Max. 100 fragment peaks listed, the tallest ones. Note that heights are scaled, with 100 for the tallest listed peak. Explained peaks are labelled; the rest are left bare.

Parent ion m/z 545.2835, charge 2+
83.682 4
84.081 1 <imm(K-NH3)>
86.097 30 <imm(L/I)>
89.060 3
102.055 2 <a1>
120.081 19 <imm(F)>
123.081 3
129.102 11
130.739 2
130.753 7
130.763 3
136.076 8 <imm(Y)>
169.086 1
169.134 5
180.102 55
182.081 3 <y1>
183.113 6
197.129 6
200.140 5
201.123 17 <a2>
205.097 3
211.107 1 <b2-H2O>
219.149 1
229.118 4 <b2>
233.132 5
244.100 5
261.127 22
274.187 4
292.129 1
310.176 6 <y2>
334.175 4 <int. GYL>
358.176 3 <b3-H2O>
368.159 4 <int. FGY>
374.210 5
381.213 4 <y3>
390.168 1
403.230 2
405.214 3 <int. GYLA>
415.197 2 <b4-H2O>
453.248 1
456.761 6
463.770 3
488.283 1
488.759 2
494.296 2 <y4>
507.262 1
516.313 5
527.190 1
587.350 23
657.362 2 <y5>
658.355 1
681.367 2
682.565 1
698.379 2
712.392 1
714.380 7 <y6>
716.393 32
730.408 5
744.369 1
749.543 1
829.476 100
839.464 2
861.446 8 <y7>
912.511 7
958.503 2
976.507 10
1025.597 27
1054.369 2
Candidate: EVFGYLAKY - very strong, 99%
Modified residues: none; Precursor mass error: -1.7 ppm; Matched intensity: 24%; Cleavages seen: 7 of 8; Source protein: Mediator of RNA polymerase II transcription subunit 12 (MED12, Q93074); Observed mass: 1088.552 Da

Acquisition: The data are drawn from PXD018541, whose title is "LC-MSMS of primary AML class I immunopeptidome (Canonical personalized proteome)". Organism: Homo sapiens. Conditions of this sample: material: leukemic blasts; clinical group: acute myeloid leukemia; extract: MHC class I peptides. Was there a digestion step? No, the peptides were measured without protease treatment. Spectra were acquired on Q Exactive HF.